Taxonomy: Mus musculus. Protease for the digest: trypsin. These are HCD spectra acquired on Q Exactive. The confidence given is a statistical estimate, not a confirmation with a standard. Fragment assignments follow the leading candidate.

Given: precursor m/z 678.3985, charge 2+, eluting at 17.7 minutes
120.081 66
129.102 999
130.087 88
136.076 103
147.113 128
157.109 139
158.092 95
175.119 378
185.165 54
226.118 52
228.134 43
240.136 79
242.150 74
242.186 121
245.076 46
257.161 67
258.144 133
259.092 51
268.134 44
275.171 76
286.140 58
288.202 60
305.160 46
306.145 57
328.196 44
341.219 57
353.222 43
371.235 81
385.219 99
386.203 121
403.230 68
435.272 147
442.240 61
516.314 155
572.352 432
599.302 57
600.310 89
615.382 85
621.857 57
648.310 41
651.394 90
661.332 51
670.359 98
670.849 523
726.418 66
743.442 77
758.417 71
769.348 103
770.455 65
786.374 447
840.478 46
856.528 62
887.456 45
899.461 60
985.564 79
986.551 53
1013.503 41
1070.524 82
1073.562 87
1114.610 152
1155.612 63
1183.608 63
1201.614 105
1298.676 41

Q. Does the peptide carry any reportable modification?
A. None.

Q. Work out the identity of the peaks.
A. 147.113 [y(1)], 275.171 [y(2)], 403.230 [y(3)], 516.314 [y(4)], 615.382 [y(5)], 743.442 [y(6)], 856.528 [y(7)], 985.564 [y(8)], 1114.610 [y(9)], 621.857 [y(10)++], 242.186 [b(2)], 840.478 [b(7)], 129.102 [y(1)-H2O], 130.087 [y(1)-NH3], 257.161 [y(2)-H2O], 258.144 [y(2)-NH3], 385.219 [y(3)-H2O], 386.203 [y(3)-NH3], 726.418 [y(6)-NH3], 353.222 [b(3)-H2O], 341.219 [int(IQV)]

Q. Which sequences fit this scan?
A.
1) LKEEIQVLQQK 0.99

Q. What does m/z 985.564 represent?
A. The peak at m/z 985.564 belongs to y(8), i.e. the last 8 residues (EIQVLQQK), charge 1+.

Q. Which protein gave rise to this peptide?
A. Ubiquitin carboxyl-terminal hydrolase 28 (Usp28, Q5I043), residues 416 to 426.